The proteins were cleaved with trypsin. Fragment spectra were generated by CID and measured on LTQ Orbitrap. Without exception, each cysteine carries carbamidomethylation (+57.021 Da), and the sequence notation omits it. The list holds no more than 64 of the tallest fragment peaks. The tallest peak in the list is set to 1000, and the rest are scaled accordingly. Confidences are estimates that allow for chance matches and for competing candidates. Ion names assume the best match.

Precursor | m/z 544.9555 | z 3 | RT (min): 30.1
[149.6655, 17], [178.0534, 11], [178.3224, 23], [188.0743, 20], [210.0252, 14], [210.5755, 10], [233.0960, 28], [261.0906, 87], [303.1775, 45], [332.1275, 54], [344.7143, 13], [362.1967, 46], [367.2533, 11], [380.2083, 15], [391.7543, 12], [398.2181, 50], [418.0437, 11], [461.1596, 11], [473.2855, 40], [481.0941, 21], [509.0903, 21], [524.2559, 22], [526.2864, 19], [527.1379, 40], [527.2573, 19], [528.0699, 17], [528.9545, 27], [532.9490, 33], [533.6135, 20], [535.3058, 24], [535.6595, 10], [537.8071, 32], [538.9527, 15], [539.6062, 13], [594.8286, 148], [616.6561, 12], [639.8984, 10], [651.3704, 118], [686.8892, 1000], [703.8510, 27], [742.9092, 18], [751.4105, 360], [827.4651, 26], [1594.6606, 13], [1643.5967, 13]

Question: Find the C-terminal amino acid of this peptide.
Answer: The residue is arginine (R).

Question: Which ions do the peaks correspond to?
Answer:
* 686.89 = y_11(2+)
* 751.41 = y_12(2+)
* 594.83 = y_9(2+)
* 651.37 = y_10(2+)
* 261.09 = b_2
* 332.13 = b_3
* 473.29 = y_7(2+)
* 537.81 = y_8(2+)
* 233.10 = a_2
* 538.95 = parent-H2O(3+)
* 391.75 = y_6(2+)

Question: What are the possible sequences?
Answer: MEALNEYIRPQLR, 99%

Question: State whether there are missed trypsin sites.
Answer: No site was missed.

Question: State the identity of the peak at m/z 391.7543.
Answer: The m/z 391.7543 peak is y_6(2+), meaning the last 6 residues (IRPQLR), charge 2+.

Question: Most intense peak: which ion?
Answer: It is y_11(2+) at m/z 686.8892: the last 11 residues (ALNEYIRPQLR), charge 2+.